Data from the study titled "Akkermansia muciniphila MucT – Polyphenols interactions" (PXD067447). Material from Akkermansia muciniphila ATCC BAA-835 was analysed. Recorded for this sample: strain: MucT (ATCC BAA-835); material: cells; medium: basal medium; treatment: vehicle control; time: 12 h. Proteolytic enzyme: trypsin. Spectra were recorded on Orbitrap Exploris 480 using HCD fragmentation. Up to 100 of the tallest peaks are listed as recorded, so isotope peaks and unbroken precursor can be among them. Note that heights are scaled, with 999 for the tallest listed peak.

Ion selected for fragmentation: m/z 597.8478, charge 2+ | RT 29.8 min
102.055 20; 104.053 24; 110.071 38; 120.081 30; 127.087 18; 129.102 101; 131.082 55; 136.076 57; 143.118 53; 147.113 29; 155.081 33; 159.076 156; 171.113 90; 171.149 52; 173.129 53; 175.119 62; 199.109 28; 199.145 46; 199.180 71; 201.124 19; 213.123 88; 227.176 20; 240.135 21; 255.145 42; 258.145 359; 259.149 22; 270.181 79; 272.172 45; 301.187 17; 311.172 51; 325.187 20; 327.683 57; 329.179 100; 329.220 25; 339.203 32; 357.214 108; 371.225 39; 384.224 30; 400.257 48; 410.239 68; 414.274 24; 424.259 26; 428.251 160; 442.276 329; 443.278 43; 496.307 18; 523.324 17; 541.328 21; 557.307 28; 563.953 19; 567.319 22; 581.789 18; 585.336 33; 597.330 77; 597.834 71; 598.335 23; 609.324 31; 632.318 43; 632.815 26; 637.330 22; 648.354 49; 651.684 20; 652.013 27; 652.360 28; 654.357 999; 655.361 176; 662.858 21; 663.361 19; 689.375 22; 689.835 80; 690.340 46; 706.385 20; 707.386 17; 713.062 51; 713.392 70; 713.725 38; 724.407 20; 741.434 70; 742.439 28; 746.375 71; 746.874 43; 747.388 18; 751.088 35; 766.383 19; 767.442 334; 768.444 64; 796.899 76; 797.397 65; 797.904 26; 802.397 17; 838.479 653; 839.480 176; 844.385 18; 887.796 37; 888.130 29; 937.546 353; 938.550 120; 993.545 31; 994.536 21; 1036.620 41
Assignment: ASVVALPDGLPR
Certainty: moderate, 80%
Alternative assignments: SAVVALPDGLPR (very weak, 10%)
Different peptides fit this precursor.
Measured neutral mass: 1193.681 Da
Marked peaks for the first candidate:
ion	m/z
y1	175.119
y2	272.172
y4	442.276
y5	557.307
y6	654.357
y6 2+	327.683
y7	767.442
y7 2+	384.224
y8	838.479
y9	937.546
y10	1036.620
b2	159.076
b3	258.145
b4	357.214
b5	428.251
y2-NH3	255.145
y6-NH3	637.330
b3-H2O	240.135
b4-H2O	339.203
b5-H2O	410.239
b6-H2O	523.324
a2	131.082
a4	329.220
a5	400.257
int. VA-CO	143.118
int. VA	171.113
int. VV-CO	171.149
int. VV	199.145
int. VVA	270.181
b3 isotope	259.149
y4 isotope	443.278
y6 isotope	655.361
y7 isotope	768.444
y8 isotope	839.480
y9 isotope	938.550